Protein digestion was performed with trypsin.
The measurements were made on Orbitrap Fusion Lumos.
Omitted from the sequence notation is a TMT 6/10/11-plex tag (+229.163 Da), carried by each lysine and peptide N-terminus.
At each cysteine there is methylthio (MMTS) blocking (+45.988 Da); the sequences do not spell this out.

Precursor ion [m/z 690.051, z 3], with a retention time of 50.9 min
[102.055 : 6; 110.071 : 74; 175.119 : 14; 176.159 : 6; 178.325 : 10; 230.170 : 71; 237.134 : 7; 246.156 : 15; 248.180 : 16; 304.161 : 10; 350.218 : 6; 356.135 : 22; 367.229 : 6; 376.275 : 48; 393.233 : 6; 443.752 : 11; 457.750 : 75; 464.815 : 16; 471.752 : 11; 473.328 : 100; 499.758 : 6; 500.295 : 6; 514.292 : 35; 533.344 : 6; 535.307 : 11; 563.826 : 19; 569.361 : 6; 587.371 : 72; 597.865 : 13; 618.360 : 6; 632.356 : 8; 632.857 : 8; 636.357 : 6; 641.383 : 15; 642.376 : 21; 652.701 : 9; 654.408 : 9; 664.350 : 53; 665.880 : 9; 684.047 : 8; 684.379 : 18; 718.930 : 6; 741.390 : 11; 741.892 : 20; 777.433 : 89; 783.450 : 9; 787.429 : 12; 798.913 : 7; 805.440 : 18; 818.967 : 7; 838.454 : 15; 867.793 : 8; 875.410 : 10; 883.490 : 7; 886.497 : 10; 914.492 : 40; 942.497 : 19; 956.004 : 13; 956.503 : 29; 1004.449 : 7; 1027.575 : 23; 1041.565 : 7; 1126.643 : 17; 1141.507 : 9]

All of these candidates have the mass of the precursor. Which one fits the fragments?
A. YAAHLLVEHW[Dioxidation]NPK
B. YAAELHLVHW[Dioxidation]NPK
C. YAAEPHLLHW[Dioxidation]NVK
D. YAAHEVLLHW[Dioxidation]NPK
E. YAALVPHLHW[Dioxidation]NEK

B fits best. The b and y ions that match come to 13 for A, 20 for B, 5 for C, 13 for D and 4 for E.

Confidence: 90%
Peak labels: {"y1 +K": 376.28, "y2 +P": 473.33, "y3 +N": 587.37, "y4 +W[Dioxidation]": 805.44, "y5 +H": 942.50, "y5++": 471.75, "y6 +V": 1041.57, "y12++": 838.45, "b1 +Y": 393.23, "b3 +AA": 535.31, "b4 +E": 664.35, "b5 +L": 777.43, "b6 +H": 914.49, "b6++": 457.75, "b7 +L": 1027.58, "b7++": 514.29, "b8 +V": 1126.64, "b8++": 563.83, "b9++ +H": 632.36, "b10++ +W[Dioxidation]": 741.39, "y3-H2O": 569.36, "y4-H2O": 787.43, "a4": 636.36, "a6": 886.50, "prec-H2O+++": 684.05, "prec-NH3+++": 684.38, "int VH": 237.13, "int HLV": 350.22, "int HW[Dioxidation]": 356.14, "E immonium": 102.06, "H immonium": 110.07, "cleaved tag": 230.17, "b9++ M+1": 632.86}